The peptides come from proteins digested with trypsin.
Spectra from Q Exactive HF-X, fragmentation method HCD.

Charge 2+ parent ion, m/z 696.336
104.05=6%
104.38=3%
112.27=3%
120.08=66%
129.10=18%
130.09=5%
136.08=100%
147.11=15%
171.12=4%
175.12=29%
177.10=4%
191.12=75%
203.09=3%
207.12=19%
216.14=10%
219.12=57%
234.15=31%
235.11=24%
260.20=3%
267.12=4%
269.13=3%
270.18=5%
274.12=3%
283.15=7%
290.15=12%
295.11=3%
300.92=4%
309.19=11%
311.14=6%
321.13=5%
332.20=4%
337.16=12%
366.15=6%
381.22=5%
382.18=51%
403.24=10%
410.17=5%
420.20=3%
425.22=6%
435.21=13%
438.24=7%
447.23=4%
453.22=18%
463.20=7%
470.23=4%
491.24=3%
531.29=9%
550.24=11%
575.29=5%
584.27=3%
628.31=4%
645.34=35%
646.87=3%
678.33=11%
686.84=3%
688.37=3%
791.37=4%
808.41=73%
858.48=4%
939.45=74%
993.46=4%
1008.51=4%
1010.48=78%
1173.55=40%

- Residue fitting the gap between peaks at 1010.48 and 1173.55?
  The two peaks differ by 163.07; this matches tyrosine (Y), residue mass 163.06.

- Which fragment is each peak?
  {"y1": 175.12, "y2": 290.15, "y3": 403.24, "y4": 531.29, "y5": 645.34, "y6": 808.41, "y7": 939.45, "y7++": 470.23, "y8": 1010.48, "y9": 1173.55, "b2": 219.12, "b3": 382.18, "b4": 453.22, "b5": 584.27, "y5-NH3": 628.31, "y6-NH3": 791.37, "y8-NH3": 993.46, "b4-H2O": 435.21, "a2": 191.12, "a4": 425.22, "int. AM": 203.09, "int. YA-CO": 207.12, "int. YA": 235.11, "int. MY-CO": 267.12, "int. FY-CO": 283.15, "int. MY": 295.11, "int. FY": 311.14, "int. YAM": 366.15, "immonium M": 104.05, "immonium F": 120.08, "immonium Y": 136.08}

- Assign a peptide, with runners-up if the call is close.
  AFYAMYNQLDR 99%

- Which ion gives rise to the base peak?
  m/z 136.08 corresponds to immonium Y, i.e. the immonium ion of tyrosine.